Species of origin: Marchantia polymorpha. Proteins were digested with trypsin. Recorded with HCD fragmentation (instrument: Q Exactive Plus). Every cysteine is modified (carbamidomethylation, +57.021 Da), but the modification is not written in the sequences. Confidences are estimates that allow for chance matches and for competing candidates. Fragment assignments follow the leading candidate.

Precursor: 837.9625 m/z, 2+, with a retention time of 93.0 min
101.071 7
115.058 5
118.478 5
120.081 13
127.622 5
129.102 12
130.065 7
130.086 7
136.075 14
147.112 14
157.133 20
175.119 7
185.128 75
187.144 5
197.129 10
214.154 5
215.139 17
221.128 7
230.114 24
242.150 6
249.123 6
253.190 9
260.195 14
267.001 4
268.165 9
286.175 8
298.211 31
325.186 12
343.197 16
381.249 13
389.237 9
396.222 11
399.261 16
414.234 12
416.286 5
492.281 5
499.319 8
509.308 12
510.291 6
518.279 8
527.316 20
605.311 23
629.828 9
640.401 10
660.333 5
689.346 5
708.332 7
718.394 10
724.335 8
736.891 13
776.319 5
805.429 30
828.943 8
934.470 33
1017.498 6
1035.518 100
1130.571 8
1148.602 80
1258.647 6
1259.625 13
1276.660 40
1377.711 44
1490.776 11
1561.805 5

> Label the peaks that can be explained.
* 147.112 = y(1) +K
* 260.195 = y(2) +L
* 389.237 = y(3) +E
* 518.279 = y(4) +E
* 605.311 = y(5) +S
* 718.394 = y(6) +L
* 805.429 = y(7) +S
* 934.470 = y(8) +E
* 1035.518 = y(9) +T
* 1148.602 = y(10) +L
* 1276.660 = y(11) +Q
* 1377.711 = y(12) +T
* 1490.776 = y(13) +L
* 185.128 = b(2) +IA
* 298.211 = b(3) +L
* 399.261 = b(4) +T
* 527.316 = b(5) +Q
* 640.401 = b(6) +L
* 129.102 = y(1)-H2O
* 130.086 = y(1)-NH3
* 1017.498 = y(9)-H2O
* 1258.647 = y(11)-H2O
* 1259.625 = y(11)-NH3
* 629.828 = y(11)-H2O^2
* 736.891 = y(13)-H2O^2
* 381.249 = b(4)-H2O
* 509.308 = b(5)-H2O
* 510.291 = b(5)-NH3
* 157.133 = a(2)
* 499.319 = a(5)
* 828.943 = precursor-H2O^2
* 187.144 = internal-LT-CO
* 197.129 = internal-LT-H2O
* 214.154 = internal-QL-CO
* 215.139 = internal-LT
* 230.114 = internal-TQ
* 242.150 = internal-QL
* 268.165 = internal-ALT-H2O
* 286.175 = internal-ALT
* 325.186 = internal-LTQ-H2O
* 343.197 = internal-LTQ
* 414.234 = internal-ALTQ
* 101.071 = Q immonium

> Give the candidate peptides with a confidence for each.
IALTQLTESLSEELK
Confidence: 99%